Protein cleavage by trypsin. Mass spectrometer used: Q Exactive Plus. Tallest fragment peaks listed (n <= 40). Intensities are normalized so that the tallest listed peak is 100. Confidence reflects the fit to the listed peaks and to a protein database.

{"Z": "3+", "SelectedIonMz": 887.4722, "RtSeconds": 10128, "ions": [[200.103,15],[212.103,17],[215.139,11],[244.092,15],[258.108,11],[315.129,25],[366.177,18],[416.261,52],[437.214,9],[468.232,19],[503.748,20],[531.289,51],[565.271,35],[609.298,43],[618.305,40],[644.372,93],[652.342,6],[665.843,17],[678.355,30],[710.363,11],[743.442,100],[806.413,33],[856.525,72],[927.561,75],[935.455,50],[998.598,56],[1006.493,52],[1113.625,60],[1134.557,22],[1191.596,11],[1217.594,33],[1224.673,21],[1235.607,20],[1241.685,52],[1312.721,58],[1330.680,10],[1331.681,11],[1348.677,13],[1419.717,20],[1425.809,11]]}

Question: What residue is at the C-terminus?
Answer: Residue: arginine (R).

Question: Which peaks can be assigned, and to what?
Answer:
y3 +QLR	416.261
y4 +D	531.289
y5 +L	644.372
y6 +V	743.442
y7 +L	856.525
y8 +A	927.561
y9 +A	998.598
y10 +D	1113.625
y11 +Q	1241.685
y12 +A	1312.721
y13 +L	1425.809
b3 +DIH	366.177
b4 +A	437.214
b5 +Q	565.271
b6 +L	678.355
b7 +Q	806.413
b8 +E	935.455
b8(2+)	468.232
b9 +A	1006.493
b9(2+)	503.748
b10 +Q	1134.557
b11 +T	1235.607
b11(2+)	618.305
b12 +L	1348.677
b13 +A	1419.717
b13(2+)	710.363
b11-18	1217.594
b11-18(2+)	609.298
b12-18	1330.680
b12-18(2+)	665.843
int AQ	200.103
int TL	215.139
int QD	244.092
int QE	258.108
int AQD	315.129
b12-18+i	1331.681

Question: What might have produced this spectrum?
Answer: DIHAQLQEAQTLAQDAALVLDQLR
Reliability: 99%